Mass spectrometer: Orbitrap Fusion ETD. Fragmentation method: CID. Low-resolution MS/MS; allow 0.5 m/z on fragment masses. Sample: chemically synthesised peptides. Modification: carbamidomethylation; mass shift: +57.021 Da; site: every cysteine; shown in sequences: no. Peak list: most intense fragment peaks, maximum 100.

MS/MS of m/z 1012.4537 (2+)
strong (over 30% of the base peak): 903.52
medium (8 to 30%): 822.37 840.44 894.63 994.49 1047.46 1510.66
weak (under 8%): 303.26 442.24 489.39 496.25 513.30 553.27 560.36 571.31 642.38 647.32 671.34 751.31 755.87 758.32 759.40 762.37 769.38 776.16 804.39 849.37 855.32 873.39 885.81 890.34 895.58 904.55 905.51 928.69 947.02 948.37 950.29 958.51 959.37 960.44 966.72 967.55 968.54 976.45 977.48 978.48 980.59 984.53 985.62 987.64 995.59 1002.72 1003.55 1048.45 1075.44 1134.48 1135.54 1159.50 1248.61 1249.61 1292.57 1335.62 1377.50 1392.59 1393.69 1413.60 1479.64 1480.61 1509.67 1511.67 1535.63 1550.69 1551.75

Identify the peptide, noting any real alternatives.
- SPMGTASGSNSPTSDSASVQR | confident, 98%

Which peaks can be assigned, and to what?
1047.46 -> y10 | 1479.64 -> y15 | 1003.55 -> precursor-H2O^2+ | 1134.48 -> y11 | 647.32 -> y6 | 1392.59 -> y14 | 977.48 -> b11 | 1335.62 -> y13 | 1550.69 -> y16 | 489.39 -> y4 | 959.37 -> b11-H2O | 1248.61 -> y12 | 1377.50 -> b15 | 762.37 -> y7 | 1048.45 -> y10 isotope | 1393.69 -> y14 isotope | 1480.61 -> y15 isotope | 978.48 -> b11 isotope | 1135.54 -> y11 isotope | 1249.61 -> y12 isotope | 1551.75 -> y16 isotope

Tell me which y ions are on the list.
y4, y6, y7, y10, y11, y12, y13, y14, y15 and y16.

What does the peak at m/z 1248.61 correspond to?
The peak at m/z 1248.61 comes from y12, that is, the last 12 residues (NSPTSDSASVQR), charge 1+.

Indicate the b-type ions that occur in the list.
b11 and b15.